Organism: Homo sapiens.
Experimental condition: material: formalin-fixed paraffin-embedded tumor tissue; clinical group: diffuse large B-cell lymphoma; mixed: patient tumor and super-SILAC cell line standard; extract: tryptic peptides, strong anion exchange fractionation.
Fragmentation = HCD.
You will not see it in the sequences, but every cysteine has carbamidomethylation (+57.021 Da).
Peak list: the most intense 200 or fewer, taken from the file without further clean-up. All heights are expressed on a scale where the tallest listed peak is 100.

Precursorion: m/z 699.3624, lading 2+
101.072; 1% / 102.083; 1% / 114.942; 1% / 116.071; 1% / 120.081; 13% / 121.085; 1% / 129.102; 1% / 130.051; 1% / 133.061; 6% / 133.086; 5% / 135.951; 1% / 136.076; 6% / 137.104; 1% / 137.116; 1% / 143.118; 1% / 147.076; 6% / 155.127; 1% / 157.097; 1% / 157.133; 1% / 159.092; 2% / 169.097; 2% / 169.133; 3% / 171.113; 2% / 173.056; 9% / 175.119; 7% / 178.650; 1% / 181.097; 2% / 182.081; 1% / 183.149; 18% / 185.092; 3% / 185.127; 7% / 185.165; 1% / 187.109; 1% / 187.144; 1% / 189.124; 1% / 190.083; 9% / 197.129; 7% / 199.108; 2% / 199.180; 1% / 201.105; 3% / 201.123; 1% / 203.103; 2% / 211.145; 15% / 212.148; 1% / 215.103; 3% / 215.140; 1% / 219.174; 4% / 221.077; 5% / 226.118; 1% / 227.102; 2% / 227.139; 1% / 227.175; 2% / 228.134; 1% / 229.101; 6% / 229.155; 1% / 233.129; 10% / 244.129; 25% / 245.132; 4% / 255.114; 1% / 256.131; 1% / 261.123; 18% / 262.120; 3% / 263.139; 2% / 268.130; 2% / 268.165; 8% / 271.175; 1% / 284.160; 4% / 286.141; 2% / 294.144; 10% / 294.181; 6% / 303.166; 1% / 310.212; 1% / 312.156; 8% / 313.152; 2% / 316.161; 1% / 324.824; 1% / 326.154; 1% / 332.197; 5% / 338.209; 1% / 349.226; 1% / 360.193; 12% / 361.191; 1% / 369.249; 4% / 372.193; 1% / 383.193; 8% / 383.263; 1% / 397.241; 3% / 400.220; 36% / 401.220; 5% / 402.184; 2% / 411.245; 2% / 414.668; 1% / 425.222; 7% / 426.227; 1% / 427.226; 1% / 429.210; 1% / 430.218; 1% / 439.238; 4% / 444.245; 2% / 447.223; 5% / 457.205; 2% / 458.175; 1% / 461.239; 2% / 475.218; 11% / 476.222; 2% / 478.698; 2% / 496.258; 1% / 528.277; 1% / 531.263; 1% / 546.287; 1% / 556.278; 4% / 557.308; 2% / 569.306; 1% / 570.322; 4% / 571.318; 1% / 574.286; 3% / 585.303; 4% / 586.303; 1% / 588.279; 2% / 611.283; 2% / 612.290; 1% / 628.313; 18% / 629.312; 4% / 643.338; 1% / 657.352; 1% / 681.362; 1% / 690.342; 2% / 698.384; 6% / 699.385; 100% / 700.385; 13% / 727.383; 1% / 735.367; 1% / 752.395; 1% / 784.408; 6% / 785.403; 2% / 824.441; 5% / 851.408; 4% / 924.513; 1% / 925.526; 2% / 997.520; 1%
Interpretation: (ac)-ATPYVPVPMPIGN
Confidence in the match: 0.99
Mods: acetylation on the N-terminus
Theoretical neutral mass: 1396.7061 Da
Precursor error: +3.0 ppm
Precursor neutral mass: 1396.710 Da
Residues whose order the peaks leave open: A1-T2
Peak annotations: 133.061 (y1); 136.076 (imm. Y); 173.056 (y2-NH3); 187.109 (a2); 190.083 (y2); 215.103 (b2); 268.165 (internal PIG); 284.160 (a3); 286.141 (y3-NH3); 294.144 (b3-H2O); 294.181 (internal PVP); 303.166 (y3); 312.156 (b3); 326.154 (internal PMP); 360.193 (internal PYV); 383.193 (y4-NH3); 400.220 (y4); 401.220 (y4 13C); 425.222 (internal PVPM); 426.227 (internal PVPM 13C); 439.238 (internal PMPI); 447.223 (a4); 457.205 (b4-H2O); 461.239 (internal TPYV); 475.218 (b4); 476.222 (b4 13C); 496.258 (internal PMPIG); 531.263 (y5); 556.278 (b5-H2O); 574.286 (b5); 611.283 (y6-NH3); 612.290 (y6-NH3 13C); 628.313 (y6); 629.312 (y6 13C); 727.383 (y7); 752.395 (b7-H2O); 824.441 (y8)